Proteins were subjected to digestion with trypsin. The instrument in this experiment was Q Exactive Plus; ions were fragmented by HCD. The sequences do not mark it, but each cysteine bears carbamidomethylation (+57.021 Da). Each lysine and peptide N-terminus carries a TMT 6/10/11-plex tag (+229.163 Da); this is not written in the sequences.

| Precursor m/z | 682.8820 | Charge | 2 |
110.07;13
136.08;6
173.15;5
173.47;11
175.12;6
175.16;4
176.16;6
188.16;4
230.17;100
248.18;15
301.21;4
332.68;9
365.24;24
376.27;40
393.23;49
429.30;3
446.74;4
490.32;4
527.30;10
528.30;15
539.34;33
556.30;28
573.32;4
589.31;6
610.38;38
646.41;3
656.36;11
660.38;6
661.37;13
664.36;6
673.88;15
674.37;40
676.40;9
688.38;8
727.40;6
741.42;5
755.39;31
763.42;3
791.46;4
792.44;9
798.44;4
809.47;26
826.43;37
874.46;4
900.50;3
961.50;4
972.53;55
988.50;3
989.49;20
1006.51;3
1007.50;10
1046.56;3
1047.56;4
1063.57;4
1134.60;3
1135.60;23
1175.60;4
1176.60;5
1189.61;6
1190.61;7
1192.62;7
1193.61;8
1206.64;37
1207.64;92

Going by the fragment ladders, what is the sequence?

A neutral mass of 1363.749 Da follows from the precursor at m/z 682.8820 with charge 2+.

y ions: C-terminus first, starting mass water plus a proton (19.018):
y1 376.27: +357.25 = K(+229.16)
y2 539.34: +163.07 = Y
y3 610.38: +71.04 = A
y5 809.47: +199.09 = possibly A + Q
y6 972.53: +163.06 = Y
Beyond the last y ion, up to the whole peptide (MH+): 392.23 = Y with the terminal +229.16

b series, read from the N-terminus, beginning at a proton (1.007):
b1 393.23: +392.22 = Y with the terminal +229.16
b2 556.30: +163.07 = Y
b4 755.39: +199.09 = possibly A + Q
b5 826.43: +71.04 = A
b6 989.49: +163.06 = Y
Step from the final b ion to the whole peptide (MH+ - H2O): 357.26 = K(+229.16)

Combined: YY[gap 199.09]AYK. These steps give only the mass of each gap.

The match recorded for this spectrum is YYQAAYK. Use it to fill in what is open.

199.09 Da is QA, whose residues add up to 199.096.
The peptide's calculated mass is 1363.754 Da.

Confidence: 98%
Labelled peaks: immonium Y = 136.08, cleaved tag = 230.17, a1 = 365.24, y1 = 376.27, b1 = 393.23, a2 = 528.30, y2 = 539.34, b2 = 556.30, y3 = 610.38, a3 = 656.36, precursor-H2O++ = 673.88, precursor-NH3++ = 674.37, a4 = 727.40, b4 = 755.39, y5-NH3 = 792.44, a5 = 798.44, y5 = 809.47, b5 = 826.43, a6 = 961.50, y6 = 972.53, b6 = 989.49